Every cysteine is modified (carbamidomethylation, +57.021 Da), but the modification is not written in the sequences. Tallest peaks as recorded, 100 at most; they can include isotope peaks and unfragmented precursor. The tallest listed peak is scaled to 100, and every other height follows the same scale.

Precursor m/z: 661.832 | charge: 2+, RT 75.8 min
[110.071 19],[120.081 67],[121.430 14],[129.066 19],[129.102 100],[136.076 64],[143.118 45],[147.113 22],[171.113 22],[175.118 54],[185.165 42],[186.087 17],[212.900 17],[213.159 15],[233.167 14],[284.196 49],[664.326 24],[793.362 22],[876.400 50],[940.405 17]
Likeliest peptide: GLLVM(ox)EAMWTR
Certainty: 0.99
Other candidates: nothing close
Matched intensity: 41%
Bonds covered: 6 of 10
Measured neutral mass: 1321.649 Da
Stretches of unproven order: G1-L2, A7-T10
Assigned peaks:
  143.118 a2
  171.113 b2
  175.118 y1
  284.196 b3
  664.326 y5
  793.362 y6
  876.400 y7-CH4SO
  940.405 y7

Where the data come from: Sample organism: Microbacterium sp. Sample details: strain: HG3. The digest was prepared with trypsin. Instrument used: Q Exactive HF.